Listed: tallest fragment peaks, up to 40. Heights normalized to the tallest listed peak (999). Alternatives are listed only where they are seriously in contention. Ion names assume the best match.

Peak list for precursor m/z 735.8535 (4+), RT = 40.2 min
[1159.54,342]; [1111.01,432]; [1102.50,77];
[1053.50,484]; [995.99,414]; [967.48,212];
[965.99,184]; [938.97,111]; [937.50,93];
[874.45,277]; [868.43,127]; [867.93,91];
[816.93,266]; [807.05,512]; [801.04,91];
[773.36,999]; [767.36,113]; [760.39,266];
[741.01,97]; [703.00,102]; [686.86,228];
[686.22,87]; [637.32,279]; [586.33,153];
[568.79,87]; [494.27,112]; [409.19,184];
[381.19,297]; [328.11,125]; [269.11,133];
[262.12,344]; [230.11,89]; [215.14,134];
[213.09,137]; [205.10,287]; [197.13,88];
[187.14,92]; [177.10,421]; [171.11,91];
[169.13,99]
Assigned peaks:
y(10)^2 568.79
y(11)^2 +H 637.32
y(12)^2 +V 686.86
y(13)^2 +F 760.39
y(14)^2 +L 816.93
y(15)^2 +D 874.45
y(16)^2 +E 938.97
y(17)^2 +G 967.48
y(18)^2 +G 995.99
y(19)^2 +D 1053.50
y(20)^2 +D 1111.01
y(20)^3 741.01
y(21)^2 +P 1159.54
y(21)^3 773.36
y(22)^3 +T 807.05
b(2) +GF 205.10
b(3) +G 262.12
b(4) +F 409.19
y(20)-17^2 1102.50
a(2) 177.10
a(4) 381.19
int GI 171.11
int IT-28 187.14
int IT-18 197.13
int PD 213.09
int IT 215.14
int PDD 328.11
Rank 1: GFGFITPDDGGEDLFVHQSGIRSEGFR, 0.99
Theoretical neutral mass: 2939.3838 Da
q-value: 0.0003
Observed mass: 2939.385 Da
Residues whose order the peaks leave open: G1-F2, Q18-R27

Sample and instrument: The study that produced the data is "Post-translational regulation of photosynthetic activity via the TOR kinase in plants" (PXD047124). This one is from Nicotiana benthamiana. Conditions of this sample: material: leaf; treatment: vehicle (DMSO). Peptides were produced with trypsin as the protease. The mass spectrometer used was Q Exactive, with HCD as the fragmentation method.